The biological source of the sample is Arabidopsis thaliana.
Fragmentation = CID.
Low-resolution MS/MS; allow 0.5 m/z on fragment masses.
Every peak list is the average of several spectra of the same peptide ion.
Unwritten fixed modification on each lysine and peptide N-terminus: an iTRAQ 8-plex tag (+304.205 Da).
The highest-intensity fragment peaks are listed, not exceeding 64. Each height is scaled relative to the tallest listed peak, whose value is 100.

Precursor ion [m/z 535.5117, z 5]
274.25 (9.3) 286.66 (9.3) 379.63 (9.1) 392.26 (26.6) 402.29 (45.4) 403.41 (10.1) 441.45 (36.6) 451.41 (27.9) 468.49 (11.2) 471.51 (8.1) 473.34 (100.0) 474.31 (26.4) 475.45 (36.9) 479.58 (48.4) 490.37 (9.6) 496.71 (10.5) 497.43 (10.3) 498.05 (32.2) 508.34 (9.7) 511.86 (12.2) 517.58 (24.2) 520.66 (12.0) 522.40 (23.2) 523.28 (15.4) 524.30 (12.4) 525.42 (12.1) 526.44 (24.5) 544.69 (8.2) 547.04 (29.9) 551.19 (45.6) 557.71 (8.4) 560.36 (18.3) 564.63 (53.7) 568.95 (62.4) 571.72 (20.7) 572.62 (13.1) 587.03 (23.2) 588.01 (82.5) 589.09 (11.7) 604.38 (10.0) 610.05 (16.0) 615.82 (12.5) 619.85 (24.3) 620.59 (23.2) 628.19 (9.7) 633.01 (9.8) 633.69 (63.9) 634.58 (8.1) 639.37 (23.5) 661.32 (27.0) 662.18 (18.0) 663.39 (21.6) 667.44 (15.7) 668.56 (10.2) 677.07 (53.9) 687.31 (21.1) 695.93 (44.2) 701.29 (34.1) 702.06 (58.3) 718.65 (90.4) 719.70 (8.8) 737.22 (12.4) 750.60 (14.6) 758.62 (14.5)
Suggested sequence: GKGPIIFNPPQSAADVAQVR, secure, 99%
Mods: only the fixed ones
Monoisotopic mass: 2672.5223 Da
Explained intensity: 29%
Organism: Arabidopsis thaliana
Fragment matches: 473.34 (y4), 718.65 (b8 2+), 588.01 (b6 2+), 677.07 (y13 2+), 402.29 (y3), 474.31 (y4 M+1), 619.85 (y12 2+), 687.31 (y6), 750.60 (y14 2+), 403.41 (y3 M+1), 274.25 (y2)